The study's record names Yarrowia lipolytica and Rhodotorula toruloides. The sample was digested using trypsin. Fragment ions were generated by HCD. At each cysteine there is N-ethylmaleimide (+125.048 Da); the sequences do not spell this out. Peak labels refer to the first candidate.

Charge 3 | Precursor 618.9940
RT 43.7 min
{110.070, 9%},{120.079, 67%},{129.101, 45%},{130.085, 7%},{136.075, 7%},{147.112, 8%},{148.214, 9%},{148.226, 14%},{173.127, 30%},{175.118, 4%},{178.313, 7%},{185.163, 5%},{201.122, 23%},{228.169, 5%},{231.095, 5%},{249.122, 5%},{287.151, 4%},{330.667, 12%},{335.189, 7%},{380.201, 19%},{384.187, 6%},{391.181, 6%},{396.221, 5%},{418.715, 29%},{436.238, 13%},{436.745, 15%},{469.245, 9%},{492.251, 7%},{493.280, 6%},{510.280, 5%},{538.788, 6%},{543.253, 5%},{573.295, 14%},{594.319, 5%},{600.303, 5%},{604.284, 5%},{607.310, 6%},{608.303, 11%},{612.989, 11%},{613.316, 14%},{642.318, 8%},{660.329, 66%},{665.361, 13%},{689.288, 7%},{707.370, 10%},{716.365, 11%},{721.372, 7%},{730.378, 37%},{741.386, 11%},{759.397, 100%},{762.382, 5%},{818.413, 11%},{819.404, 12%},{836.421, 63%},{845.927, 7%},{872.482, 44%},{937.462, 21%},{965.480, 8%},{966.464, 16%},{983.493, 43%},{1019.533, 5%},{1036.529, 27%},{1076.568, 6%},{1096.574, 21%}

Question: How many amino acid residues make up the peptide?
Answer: Residues: 18.

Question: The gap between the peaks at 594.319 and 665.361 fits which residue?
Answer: The two peaks differ by 71.042; this matches alanine (A), residue mass 71.037.

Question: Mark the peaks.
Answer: 147.112 -> y1, 335.189 -> y3, 436.238 -> y4, 573.295 -> y5, 287.151 -> y5++, 660.329 -> y6, 330.667 -> y6++, 759.397 -> y7, 380.201 -> y7++, 872.482 -> y8, 436.745 -> y8++, 1019.533 -> y9, 510.280 -> y9++, 1076.568 -> y10, 538.788 -> y10++, 730.378 -> y14++, 396.221 -> b4, 493.280 -> b5, 594.319 -> b6, 665.361 -> b7, 836.421 -> b9, 418.715 -> b9++, 983.493 -> b10, 492.251 -> b10++, 1096.574 -> b11, 129.101 -> y1-H2O, 130.085 -> y1-NH3, 642.318 -> y6-H2O, 741.386 -> y7-H2O, 721.372 -> y14-H2O++, 762.382 -> b8-NH3, 818.413 -> b9-H2O, 819.404 -> b9-NH3, 965.480 -> b10-H2O, 966.464 -> b10-NH3, 845.927 -> b17-H2O++, 612.989 -> precursor-H2O+++, 613.316 -> precursor-NH3+++, 228.169 -> int(VK), 384.187 -> int(PTAN), 110.070 -> Imm-H, 120.079 -> Imm-F

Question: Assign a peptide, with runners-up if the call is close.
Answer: (pyro)-QGVKPTANGFIVSHTSTK
How sure: 99%

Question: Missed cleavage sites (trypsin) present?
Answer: Count: 0.

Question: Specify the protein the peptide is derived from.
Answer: Pentafunctional AROM polypeptide (FGENESH: predicted gene_5.443, A0A0K3CEP5, Rhodotorula toruloides), residues 1057 to 1074.

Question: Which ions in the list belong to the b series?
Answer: b4, b5, b6, b7, b9, b10 and b11.